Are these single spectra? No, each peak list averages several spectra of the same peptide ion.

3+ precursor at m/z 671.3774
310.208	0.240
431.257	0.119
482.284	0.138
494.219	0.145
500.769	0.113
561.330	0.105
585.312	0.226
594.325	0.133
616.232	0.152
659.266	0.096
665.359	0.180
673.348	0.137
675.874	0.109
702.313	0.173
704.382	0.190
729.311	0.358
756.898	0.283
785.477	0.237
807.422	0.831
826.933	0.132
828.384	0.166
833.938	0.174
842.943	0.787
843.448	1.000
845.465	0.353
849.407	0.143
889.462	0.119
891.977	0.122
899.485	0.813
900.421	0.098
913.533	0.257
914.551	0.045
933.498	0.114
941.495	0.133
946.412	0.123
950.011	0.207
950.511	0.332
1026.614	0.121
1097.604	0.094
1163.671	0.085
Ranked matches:
- LTLATYADHIQIGLAGNLK (99%)
Calculated mass: 2011.1102 Da | Share of listed intensity explained: 65% | Order not fixed by the main ion series: Y6-D8, I12-A15, G16-L18
Ion assignments: [(431.257, "y(4)"), (785.477, "y(8)"), (913.533, "y(9)"), (1026.614, "y(10)"), (1163.671, "y(11)"), (756.898, "y(14)^2"), (807.422, "y(15)^2"), (842.943, "y(16)^2"), (899.485, "y(17)^2"), (950.011, "y(18)^2"), (933.498, "b(18)^2"), (833.938, "y(16)-H2O^2"), (941.495, "y(18)-NH3^2"), (310.208, "b(3)-H2O"), (482.284, "b(5)-H2O"), (665.359, "p-H2O^3"), (843.448, "y(16)^2+i"), (914.551, "y(9)+i"), (950.511, "y(18)^2+i")]

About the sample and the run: Sample from Zea mays. Ions fragmented via CID.